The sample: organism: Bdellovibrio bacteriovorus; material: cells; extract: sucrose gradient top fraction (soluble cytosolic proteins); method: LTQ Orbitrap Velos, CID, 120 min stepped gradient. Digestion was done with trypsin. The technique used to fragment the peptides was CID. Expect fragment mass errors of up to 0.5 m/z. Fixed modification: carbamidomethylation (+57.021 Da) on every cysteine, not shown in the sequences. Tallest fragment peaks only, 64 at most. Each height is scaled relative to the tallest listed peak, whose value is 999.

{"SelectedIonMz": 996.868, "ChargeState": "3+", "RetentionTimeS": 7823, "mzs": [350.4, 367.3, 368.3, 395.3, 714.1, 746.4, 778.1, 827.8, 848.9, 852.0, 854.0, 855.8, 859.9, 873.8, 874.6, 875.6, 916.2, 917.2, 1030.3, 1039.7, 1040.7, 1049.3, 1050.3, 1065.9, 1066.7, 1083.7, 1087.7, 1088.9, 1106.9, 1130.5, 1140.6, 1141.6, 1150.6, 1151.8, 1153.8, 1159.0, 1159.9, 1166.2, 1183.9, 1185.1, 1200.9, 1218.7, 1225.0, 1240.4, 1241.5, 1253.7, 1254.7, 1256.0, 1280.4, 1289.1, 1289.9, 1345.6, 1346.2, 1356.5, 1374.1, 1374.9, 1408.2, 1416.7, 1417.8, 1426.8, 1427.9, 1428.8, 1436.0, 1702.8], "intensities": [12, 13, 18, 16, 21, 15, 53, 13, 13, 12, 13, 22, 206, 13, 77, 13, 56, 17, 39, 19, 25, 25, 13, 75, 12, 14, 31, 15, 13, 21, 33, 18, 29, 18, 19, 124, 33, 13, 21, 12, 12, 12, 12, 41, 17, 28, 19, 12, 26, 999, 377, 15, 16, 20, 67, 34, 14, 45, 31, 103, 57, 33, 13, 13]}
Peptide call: QNGLPYGEALDLYKPEINVPLGAFELK
Match probability: 0.99
Other possibilities: none
Modified residues: none
Formula: C139H214N32O41
Monoisotopic mass: 2987.5644 Da
Intensity explained: 64%
Cleavages seen: 10 of 26
Observed mass: 2987.582 Da
Peaks accounted for: y13++ (714.1) | y14++ (778.1) | y15++ or y23+++ (859.9) | y8 (874.6) | y8 iso1 (875.6) | y18++ (1030.3) | b19-H2O++ (1049.3) | y19++ (1065.9) | y10 (1087.7) | y10 iso1 (1088.9) | b11-H2O (1140.6) | b11-H2O iso1 (1141.6) | y21++ (1159.0) | y22++ (1240.4) | b12-H2O (1253.7) | b12-H2O iso1 (1254.7) | y23++ (1289.1) | y25++ (1374.1) | b13-H2O (1416.7) | y13 (1426.8) | y13 iso1 (1427.9)